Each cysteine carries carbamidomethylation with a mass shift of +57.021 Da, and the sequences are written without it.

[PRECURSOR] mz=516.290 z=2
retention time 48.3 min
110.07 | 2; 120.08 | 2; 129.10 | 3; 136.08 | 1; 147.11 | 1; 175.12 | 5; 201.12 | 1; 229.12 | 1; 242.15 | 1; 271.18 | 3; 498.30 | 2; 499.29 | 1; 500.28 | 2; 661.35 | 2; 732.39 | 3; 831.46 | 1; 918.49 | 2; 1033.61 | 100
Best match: ISVAGAVADTK
Estimated confidence: good, 90%
Theoretical neutral mass: 1030.5659 Da
Backbone bonds with an ion: 5 of 10
Residues whose order the peaks leave open: G5-T10
Peak identities: y1 +K = 147.11, y7 = 661.35, y8 +A = 732.39, y9 +V = 831.46, y10 +S = 918.49, b2 +IS = 201.12, y1-H2O = 129.10

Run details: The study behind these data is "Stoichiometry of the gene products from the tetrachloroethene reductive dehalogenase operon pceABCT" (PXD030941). Proteins were subjected to digestion with trypsin. Note that the instrument was Orbitrap Exploris 480.